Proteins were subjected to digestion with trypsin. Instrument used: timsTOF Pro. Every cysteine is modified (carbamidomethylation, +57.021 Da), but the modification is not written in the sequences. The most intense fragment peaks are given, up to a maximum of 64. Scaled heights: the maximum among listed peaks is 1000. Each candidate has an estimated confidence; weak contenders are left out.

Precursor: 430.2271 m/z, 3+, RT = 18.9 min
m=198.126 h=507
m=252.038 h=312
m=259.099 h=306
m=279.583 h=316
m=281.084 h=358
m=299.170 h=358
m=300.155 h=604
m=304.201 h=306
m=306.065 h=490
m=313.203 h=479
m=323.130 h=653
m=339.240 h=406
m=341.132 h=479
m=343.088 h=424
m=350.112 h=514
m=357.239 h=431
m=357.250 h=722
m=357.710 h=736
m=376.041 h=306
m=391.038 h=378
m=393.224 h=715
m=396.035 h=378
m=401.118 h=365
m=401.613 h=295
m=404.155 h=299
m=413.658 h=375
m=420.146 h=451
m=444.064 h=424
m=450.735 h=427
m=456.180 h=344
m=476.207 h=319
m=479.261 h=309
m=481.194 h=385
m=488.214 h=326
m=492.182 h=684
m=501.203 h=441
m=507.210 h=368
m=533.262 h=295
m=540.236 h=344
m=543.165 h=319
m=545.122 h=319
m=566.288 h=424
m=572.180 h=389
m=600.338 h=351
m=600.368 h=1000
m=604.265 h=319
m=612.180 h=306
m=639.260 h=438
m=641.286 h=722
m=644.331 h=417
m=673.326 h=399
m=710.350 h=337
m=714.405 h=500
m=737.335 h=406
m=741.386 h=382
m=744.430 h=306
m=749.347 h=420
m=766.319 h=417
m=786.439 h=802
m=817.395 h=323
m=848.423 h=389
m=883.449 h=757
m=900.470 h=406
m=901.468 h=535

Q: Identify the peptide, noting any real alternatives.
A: FQLDANDKPLK
Confidence: good
Also possible: -

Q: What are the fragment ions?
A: 357.250 y3 | 357.710 y6++ | 393.224 y7++ | 450.735 y8++ | 600.368 y5 | 714.405 y6 | 883.449 y8-NH3 | 900.470 y8

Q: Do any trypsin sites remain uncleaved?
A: None.

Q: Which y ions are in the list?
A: y3, y5, y6, y7 and y8.